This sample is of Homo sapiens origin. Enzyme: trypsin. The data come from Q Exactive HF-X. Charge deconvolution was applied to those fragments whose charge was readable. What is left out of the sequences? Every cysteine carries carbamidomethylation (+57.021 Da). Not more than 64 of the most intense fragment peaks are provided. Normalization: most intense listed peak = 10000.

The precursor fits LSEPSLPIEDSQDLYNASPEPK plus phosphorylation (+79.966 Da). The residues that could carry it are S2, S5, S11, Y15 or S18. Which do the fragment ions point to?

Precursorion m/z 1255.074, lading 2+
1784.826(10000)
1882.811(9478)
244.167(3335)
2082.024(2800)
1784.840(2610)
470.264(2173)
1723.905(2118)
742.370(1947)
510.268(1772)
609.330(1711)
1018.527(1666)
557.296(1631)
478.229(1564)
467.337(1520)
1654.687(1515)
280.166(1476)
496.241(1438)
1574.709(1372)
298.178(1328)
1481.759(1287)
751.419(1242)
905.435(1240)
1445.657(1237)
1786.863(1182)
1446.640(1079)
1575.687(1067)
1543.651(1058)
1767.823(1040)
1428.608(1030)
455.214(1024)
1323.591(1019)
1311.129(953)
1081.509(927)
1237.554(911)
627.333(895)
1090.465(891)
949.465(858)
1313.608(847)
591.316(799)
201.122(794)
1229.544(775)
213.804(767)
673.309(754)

The modified residue is S11: LSEPSLPIEDS[Phospho]QDLYNASPEPK. Take y8+ at 905.435 and y9+ at 1018.527: this evidence fits S11 and not Y15. S11, not S5, is consistent with y12+ at 1428.608, y13+ at 1543.651 and y16+ at 1882.811. On the basis of y5+ at 557.296, y7+ at 742.370 and y9+ at 1018.527, the site that fits is S11, not S18.

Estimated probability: 0.99
Marked peaks: b2+ at 201.122, y2+ at 244.167, int PSL-H2O at 280.166, int PSL at 298.178, int PIED at 455.214, y4+ at 470.264, b5-H2O+ at 496.241, y5+ at 557.296, b6-H2O+ at 609.330, b6+ at 627.333, y7+ at 742.370, y8+ at 905.435, y17-H3PO4++ at 949.465, y9+ at 1018.527, y19-H2O++ at 1081.509, y12+ at 1428.608, y13-H3PO4+ at 1445.657, y13+ at 1543.651, y14-H3PO4+ at 1574.709, y14-H2O+ at 1654.687, y16-H3PO4+ at 1784.840, y16+ at 1882.811, y19-H3PO4+ at 2082.024